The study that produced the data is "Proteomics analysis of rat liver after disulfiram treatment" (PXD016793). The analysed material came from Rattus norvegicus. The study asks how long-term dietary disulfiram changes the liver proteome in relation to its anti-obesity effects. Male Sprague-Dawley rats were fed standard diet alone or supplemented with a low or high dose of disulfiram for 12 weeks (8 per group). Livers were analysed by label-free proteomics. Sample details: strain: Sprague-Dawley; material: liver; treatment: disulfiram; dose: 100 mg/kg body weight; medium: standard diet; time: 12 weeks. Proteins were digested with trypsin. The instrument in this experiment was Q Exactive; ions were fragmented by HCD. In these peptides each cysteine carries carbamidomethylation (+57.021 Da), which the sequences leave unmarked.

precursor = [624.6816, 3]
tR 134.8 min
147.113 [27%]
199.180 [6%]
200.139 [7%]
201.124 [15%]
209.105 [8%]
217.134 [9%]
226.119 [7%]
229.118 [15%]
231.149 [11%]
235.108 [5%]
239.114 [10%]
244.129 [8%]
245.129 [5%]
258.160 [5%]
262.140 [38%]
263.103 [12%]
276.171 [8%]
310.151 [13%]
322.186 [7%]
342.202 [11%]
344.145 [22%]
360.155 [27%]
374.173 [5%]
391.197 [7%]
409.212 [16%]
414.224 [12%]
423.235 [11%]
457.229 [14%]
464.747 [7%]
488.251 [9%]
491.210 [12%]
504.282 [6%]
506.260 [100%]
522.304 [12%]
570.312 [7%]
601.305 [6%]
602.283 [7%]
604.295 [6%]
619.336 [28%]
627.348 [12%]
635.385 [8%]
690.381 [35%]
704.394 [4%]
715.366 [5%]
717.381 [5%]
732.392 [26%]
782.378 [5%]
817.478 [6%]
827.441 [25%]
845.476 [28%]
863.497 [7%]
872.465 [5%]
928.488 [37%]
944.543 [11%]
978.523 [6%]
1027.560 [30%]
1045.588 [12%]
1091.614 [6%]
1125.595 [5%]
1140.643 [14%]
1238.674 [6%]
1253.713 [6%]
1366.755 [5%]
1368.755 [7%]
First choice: KFDLDLLVTHALPFDK, probability 0.99
Matched intensity: 83%
Neutral mass: 1871.023 Da
Order not shown by the fragments: D5-L6
Fragment assignments: y4 at 506.260, y2 at 262.140, y8 at 928.488, y6 at 690.381, y9 at 1027.560, b7 at 845.476, y1 at 147.113, internal PFD at 360.155, b6 at 732.392, y7 at 827.441, internal DLD at 344.145, y3 at 409.212, internal VT at 201.124, internal DL at 229.118, internal DLDL at 457.229, y10 at 1140.643, internal THA at 310.151, internal FDLD at 491.210, internal FD at 263.103, b9 at 1045.588, y7(2+) at 414.224, b11(2+) at 627.348, internal THAL at 423.235, internal LDL at 342.202, b8 at 944.543, internal TH at 239.114, y4-H2O at 488.251, internal PF-CO at 217.134, y2-H2O at 244.129, internal HA at 209.105, b2 at 276.171, b5-NH3 at 602.283, y8(2+) at 464.747, y12 at 1368.755, b3 at 391.197, internal HAL at 322.186, a7 at 817.478, b4 at 504.282, internal PF at 245.129, internal FD-CO at 235.108, y15(2+) at 872.465, b3-NH3 at 374.173, b6-NH3 at 715.366, b2-H2O at 258.160, a6 at 704.394